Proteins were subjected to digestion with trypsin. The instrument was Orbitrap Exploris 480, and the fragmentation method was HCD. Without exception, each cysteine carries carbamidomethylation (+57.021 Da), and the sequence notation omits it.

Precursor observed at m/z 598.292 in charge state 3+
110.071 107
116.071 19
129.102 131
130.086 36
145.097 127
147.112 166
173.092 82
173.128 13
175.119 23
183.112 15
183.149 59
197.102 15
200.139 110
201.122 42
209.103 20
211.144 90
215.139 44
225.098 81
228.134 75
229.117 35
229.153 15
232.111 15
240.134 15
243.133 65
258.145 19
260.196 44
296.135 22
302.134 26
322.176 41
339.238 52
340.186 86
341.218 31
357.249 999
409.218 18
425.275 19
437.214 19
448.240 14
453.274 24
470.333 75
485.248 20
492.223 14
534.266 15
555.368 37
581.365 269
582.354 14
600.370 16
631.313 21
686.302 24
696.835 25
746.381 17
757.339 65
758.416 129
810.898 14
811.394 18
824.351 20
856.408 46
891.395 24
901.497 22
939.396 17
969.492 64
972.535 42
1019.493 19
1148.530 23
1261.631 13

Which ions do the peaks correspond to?
147.112 (y1+), 891.395 (y7+), 1019.493 (y8+), 1148.530 (y9+), 1261.631 (y10+), 631.313 (y10++), 696.835 (y11++), 746.381 (y12++), 810.898 (y13++), 173.092 (b2+), 302.134 (b3+), 129.102 (y1-H2O+), 130.086 (y1-NH3+), 258.145 (y2-H2O+), 686.302 (b12-H2O++), 145.097 (a2+), 811.394 (y13++ isotope)

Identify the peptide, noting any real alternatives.
- TAEVMIEKEDNEKEK: near certain

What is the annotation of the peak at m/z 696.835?
Ion y11++ is the peak at m/z 696.835: the last 11 residues (MIEKEDNEKEK), charge 2+.

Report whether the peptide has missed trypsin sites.
The chain stayed uncut after K8 and K13, which makes 2.

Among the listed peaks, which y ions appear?
y1, y7, y8, y9, y10, y11, y12 and y13.

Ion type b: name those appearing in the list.
b2 and b3.